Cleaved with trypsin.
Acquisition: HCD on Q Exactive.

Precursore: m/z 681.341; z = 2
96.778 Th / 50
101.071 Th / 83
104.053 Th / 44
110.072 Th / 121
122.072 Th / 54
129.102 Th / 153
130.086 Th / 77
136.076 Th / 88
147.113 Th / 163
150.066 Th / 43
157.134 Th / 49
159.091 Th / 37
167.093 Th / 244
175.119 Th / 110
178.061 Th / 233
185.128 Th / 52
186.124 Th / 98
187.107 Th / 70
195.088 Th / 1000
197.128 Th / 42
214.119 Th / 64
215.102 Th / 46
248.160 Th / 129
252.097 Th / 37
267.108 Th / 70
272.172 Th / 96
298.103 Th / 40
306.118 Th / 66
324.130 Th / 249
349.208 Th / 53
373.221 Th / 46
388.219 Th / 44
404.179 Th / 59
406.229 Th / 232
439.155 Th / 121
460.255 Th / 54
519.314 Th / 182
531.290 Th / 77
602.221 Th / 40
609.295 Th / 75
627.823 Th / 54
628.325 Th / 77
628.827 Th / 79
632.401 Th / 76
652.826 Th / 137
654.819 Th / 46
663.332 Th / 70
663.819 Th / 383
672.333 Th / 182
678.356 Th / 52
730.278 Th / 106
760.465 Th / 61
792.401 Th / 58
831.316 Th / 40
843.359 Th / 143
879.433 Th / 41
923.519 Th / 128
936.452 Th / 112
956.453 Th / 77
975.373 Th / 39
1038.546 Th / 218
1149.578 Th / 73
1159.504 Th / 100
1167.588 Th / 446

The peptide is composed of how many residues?
12 amino acid residues.

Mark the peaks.
195.088 b2 | 1167.588 y10 | 324.130 b3 | 167.093 a2 | 406.229 y4 | 1038.546 y9 | 519.314 y5 | 672.333 precursor-H2O²⁺ | 147.113 y1 | 129.102 y1-H2O | 843.359 b7 | 652.826 y11²⁺ | 248.160 y2 | 923.519 y8 | 439.155 b4 | 110.072 imm(H) | 730.278 b6 | 136.076 imm(Y) | 101.071 imm(Q) | 956.453 b8 | 130.086 y1-NH3 | 632.401 y6 | 1149.578 y10-H2O | 267.108 internal HE | 306.118 b3-H2O | 349.208 y3 | 388.219 y4-H2O | 602.221 b5

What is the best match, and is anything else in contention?
GHEDYQILGTTK [very high]

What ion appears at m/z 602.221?
You are looking at b5 at m/z 602.221, which corresponds to the first 5 residues (GHEDY), charge 1+.

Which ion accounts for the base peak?
Ion: b2. m/z: 195.088. Corresponds to the first 2 residues (GH), charge 1+.